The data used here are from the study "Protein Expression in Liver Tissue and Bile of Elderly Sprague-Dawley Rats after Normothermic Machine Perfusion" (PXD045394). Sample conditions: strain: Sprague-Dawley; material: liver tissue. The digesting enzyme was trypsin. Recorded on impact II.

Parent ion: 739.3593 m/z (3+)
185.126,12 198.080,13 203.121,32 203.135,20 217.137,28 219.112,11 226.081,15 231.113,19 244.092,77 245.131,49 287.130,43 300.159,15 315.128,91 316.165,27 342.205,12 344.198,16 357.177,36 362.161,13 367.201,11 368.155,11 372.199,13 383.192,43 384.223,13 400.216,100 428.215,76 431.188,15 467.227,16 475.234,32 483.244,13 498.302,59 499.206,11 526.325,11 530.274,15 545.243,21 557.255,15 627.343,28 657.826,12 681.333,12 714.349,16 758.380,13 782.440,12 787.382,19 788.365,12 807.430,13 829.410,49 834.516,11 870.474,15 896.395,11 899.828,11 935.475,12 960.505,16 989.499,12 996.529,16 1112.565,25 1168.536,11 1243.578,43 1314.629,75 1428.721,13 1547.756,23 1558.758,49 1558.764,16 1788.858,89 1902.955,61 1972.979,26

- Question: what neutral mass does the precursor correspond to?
  First m/z − 1.00728, then × 3: 2215.056 Da.

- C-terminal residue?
  K (lysine).

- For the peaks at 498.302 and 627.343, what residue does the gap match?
  With a residue mass of 129.043, glutamate (E) matches the gap of 129.041.

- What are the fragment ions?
  498.302 -> y4, 627.343 -> y5, 758.380 -> y6, 1112.565 -> y7, 1243.578 -> y8, 1314.629 -> y9, 657.826 -> y9²⁺, 1558.764 -> y11, 829.410 -> y12²⁺, 1788.858 -> y13, 1972.979 -> y15, 244.092 -> b3, 315.128 -> b4, 428.215 -> b5, 226.081 -> b3-H2O, 400.216 -> a5, 185.126 -> int(AL), 203.121 -> int(MV-CO), 217.137 -> int(LM-CO), 231.113 -> int(MV), 245.131 -> int(LM), 316.165 -> int(ALM), 344.198 -> int(LMV), 357.177 -> int(GDAL), 368.155 -> int(EHT), 557.255 -> int(AMK[Biotin])

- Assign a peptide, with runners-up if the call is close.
  AGDALMVMIAMK[Biotin]MEHTIK (confidence 90%)

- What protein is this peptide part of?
  Methylcrotonoyl-CoA carboxylase subunit alpha, mitochondrial (Mccc1, Q5I0C3), residues 666 to 683.

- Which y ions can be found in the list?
  y4, y5, y6, y7, y8, y9, y11, y12, y13 and y15.